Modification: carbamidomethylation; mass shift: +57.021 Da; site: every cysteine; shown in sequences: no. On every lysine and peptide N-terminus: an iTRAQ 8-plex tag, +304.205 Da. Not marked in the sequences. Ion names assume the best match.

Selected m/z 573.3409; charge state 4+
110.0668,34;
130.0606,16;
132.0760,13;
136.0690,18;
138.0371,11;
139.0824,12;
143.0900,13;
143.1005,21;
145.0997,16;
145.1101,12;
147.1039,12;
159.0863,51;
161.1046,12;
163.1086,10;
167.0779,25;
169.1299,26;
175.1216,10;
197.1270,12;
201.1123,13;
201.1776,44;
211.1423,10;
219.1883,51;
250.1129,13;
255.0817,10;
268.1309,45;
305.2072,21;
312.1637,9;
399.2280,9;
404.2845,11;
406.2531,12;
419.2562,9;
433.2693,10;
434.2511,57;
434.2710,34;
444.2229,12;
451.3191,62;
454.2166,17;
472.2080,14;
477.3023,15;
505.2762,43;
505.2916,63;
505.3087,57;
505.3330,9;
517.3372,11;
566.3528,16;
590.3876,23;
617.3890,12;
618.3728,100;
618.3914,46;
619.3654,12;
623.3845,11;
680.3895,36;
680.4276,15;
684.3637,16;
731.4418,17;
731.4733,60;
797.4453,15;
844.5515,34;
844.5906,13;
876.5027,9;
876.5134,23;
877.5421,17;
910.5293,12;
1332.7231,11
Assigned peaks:
451.3191	y1
566.3528	y2
680.3895	y4
876.5134	y6
434.2511	b1
505.2916	b2
618.3728	b3
731.4733	b4
844.5515	b5
1332.7231	y10-NH3
406.2531	a1
477.3023	a2
590.3876	a3
399.2280	internal LPST
Rank 1: EAIILPSTWVPVGGDK - 0.99
Calculated mass: 2289.3194 Da
Intensity explained: 35%
Cleavages seen: 9 of 15
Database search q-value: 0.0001
Protein: Cupin type-1 domain-containing protein (Ahy_B03g068481, A0A445AA44)
Residues: 470-485
Measured neutral mass: 2289.334 Da
Stretches of unproven order: P6-V10, P11-V12

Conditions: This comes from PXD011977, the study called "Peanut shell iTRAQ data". Material from Arachis hypogaea was analysed. Sample conditions: run type: fraction series; material: shell; extract: high-pH reversed-phase peptide fraction; itraq channels: mixed treatment conditions. The sample was digested using trypsin. The mass spectrometer was TripleTOF 5600.